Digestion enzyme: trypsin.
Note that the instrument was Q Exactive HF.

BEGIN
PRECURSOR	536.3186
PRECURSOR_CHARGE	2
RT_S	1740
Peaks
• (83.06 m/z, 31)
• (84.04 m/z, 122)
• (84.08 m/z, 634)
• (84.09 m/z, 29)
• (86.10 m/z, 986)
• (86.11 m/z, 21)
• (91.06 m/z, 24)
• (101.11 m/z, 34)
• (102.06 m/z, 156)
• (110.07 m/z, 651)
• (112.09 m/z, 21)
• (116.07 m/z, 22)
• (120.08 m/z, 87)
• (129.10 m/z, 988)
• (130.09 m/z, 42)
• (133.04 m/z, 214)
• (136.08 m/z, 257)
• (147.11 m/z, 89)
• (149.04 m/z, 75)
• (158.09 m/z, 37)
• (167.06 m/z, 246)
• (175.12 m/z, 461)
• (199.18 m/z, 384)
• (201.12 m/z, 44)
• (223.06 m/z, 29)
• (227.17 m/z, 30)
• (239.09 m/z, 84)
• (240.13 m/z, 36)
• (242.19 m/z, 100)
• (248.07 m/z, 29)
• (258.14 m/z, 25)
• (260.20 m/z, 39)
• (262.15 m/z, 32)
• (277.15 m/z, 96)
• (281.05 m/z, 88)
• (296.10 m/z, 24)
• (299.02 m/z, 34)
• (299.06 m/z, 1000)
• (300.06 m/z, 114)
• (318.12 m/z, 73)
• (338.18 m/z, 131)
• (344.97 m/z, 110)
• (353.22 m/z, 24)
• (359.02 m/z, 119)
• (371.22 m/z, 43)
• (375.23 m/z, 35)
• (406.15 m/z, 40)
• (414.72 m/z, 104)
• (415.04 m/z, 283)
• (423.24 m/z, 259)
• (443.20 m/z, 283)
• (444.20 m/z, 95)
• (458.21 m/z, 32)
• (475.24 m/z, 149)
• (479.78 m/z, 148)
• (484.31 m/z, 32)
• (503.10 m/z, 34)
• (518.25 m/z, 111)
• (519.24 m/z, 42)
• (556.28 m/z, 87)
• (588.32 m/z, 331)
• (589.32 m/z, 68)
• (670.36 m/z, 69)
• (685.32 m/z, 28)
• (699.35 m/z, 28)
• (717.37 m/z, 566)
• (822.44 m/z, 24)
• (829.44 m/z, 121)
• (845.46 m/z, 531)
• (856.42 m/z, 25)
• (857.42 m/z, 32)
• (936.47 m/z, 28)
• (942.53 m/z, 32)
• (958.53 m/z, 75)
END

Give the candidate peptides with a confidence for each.
LLKELHYR
Assignment confidence: 99%

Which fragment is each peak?
immonium E-H2O: 84.04
immonium K-NH3: 84.08
immonium L/I: 86.10
immonium K: 101.11
immonium E: 102.06
immonium H: 110.07
immonium R-NH3: 112.09
immonium Y: 136.08
y1-NH3: 158.09
y1: 175.12
a2: 199.18
b2: 227.17
internal-KE-H2O: 240.13
internal-LK: 242.19
internal-KE: 258.14
y2: 338.18
y6-NH3^2: 414.72
y6^2: 423.24
y3-NH3: 458.21
y3: 475.24
y7^2: 479.78
b4: 484.31
y4: 588.32
y5-H2O: 699.35
y5: 717.37
y6: 845.46

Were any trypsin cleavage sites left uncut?
Yes, 1; the enzyme did not cut after K3.

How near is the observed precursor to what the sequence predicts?
From the calculated m/z, 536.3191, an error of -0.9 ppm follows.

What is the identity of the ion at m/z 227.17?
Ion b2 is the peak at m/z 227.17: the first 2 residues (LL), charge 1+.